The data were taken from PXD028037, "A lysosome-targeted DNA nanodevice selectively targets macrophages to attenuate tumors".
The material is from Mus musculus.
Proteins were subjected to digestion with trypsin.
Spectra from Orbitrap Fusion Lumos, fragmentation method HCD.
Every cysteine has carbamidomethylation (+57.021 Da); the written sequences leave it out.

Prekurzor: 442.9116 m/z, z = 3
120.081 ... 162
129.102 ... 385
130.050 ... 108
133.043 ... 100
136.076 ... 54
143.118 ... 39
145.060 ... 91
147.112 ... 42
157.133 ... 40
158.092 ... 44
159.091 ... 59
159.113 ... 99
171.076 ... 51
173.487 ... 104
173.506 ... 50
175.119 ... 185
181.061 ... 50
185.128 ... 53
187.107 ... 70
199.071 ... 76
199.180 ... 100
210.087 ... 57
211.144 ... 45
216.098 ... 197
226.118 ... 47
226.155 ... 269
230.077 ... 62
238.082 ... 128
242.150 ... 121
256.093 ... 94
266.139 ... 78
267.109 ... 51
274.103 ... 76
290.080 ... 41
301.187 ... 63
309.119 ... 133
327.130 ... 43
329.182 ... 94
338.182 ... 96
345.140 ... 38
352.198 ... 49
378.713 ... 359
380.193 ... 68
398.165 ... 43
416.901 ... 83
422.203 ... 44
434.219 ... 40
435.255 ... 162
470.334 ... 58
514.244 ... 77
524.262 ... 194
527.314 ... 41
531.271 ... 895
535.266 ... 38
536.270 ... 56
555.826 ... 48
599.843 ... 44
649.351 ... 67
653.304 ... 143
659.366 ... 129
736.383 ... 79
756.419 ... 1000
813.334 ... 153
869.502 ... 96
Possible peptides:
#1 (+42.01)-SSGALLPKPQMR, 99%
Precursor error: +0.3 ppm
Bonds covered: 10 of 11
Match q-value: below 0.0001
Ion assignments:
y1+: 175.119
y3+: 434.219
y4+: 531.271
y4++: 266.139
y5+: 659.366
y6+: 756.419
y6++: 378.713
y7+: 869.502
y7++: 435.255
y9++: 527.314
y10++: 555.826
b1+: 130.050
b3+: 274.103
b4+: 345.140
y1-NH3+: 158.092
y4-NH3+: 514.244
b2-H2O+: 199.071
b3-H2O+: 256.093
b4-H2O+: 327.130
internal SG: 145.060
internal AL-CO: 157.133
internal AL: 185.128
internal LP: 211.144
internal SGA: 216.098
internal PQ: 226.118
internal PK: 226.155
internal GAL: 242.150
internal SGAL: 329.182